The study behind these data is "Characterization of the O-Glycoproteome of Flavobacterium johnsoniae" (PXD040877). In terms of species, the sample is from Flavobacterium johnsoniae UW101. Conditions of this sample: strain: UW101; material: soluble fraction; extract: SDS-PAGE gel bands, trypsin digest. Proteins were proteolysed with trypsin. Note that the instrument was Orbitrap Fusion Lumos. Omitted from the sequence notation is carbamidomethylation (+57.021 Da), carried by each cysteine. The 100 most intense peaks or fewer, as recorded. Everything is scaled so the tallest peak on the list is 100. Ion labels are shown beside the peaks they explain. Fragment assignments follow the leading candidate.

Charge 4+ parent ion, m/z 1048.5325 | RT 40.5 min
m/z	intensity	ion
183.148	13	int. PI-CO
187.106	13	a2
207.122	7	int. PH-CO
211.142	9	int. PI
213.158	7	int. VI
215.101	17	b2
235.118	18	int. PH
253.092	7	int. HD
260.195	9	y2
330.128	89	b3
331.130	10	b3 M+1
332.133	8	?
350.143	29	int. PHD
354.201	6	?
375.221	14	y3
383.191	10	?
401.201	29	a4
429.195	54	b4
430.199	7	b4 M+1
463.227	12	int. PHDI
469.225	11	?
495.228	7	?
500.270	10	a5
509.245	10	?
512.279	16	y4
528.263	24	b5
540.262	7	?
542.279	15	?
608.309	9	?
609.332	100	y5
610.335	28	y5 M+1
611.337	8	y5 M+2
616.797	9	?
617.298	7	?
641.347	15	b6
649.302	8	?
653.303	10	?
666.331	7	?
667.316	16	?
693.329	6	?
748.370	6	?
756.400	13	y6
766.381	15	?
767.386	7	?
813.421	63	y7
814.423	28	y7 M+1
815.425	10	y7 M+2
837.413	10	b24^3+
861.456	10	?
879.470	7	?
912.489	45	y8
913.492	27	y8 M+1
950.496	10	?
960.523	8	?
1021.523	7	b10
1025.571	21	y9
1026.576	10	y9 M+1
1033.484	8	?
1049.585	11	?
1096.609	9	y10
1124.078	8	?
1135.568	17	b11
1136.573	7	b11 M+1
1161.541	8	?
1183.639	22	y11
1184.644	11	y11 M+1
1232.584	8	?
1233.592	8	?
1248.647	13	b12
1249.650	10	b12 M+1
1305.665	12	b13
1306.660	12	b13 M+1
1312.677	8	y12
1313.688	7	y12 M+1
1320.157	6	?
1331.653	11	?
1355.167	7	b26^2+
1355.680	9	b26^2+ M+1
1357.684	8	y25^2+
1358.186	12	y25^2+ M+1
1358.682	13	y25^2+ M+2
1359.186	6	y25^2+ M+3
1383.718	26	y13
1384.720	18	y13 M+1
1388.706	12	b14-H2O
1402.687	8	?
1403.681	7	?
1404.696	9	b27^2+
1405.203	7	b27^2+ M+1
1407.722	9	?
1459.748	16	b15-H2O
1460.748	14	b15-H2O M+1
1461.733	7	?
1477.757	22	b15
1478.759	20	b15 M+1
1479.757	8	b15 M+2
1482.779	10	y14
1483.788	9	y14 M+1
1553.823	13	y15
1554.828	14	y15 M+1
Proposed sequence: VDDVVIVSGHNLGTAPIEDAINE[Methyl]HQAVAESAIVGFPHDIK
Confidence: weak, 40%
Close rivals: VDDVVIVSGHNLGTAPIE[Methyl]DAINEHQAVAESAIVGFPHDIK (weak, 40%)